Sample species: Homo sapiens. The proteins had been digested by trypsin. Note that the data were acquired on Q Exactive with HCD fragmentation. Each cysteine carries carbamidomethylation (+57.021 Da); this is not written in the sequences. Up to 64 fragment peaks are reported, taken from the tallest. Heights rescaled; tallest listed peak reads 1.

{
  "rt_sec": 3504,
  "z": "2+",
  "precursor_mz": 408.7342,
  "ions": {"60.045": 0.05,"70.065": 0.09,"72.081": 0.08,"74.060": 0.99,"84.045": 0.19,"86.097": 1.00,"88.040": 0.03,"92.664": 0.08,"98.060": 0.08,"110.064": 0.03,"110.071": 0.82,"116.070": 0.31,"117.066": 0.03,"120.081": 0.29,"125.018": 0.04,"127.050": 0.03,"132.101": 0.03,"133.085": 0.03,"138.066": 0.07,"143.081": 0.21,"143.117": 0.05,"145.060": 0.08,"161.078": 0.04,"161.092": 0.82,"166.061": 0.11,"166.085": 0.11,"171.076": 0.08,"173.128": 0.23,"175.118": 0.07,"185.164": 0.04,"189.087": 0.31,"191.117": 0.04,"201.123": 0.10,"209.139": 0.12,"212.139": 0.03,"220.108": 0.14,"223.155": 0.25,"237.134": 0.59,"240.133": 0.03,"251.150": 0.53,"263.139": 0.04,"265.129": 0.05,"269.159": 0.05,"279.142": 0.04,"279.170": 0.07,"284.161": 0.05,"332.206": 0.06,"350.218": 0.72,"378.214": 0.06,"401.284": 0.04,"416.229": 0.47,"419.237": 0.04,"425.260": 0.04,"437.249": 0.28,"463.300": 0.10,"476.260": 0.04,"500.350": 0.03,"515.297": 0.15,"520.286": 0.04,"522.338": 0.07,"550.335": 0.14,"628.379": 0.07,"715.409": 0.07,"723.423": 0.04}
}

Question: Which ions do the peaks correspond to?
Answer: 166.085 (y1 +F), 279.170 (y2 +L), 416.229 (y3 +H), 515.297 (y4 +V), 628.379 (y5 +I), 715.409 (y6 +S), 189.087 (b2 +TS), 171.076 (b2-H2O), 284.161 (b3-H2O), 520.286 (b5-H2O), 74.060 (a1), 161.092 (a2), 173.128 (SI-CO internal), 201.123 (SI internal), 209.139 (VH-CO internal), 223.155 (HL-CO internal), 237.134 (VH internal), 251.150 (HL internal), 350.218 (IVH internal), 437.249 (SIVH internal), 463.300 (IVHL internal), 60.045 (imm S), 72.081 (imm V), 86.097 (imm L/I), 110.071 (imm H), 120.081 (imm F)

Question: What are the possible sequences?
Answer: TSIVHLF
Certainty: 99%

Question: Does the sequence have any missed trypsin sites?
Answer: None present.

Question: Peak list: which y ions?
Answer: y1, y2, y3, y4, y5 and y6.

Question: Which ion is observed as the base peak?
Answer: Ion imm L/I is the peak at m/z 86.097: the immonium ion of leucine or isoleucine.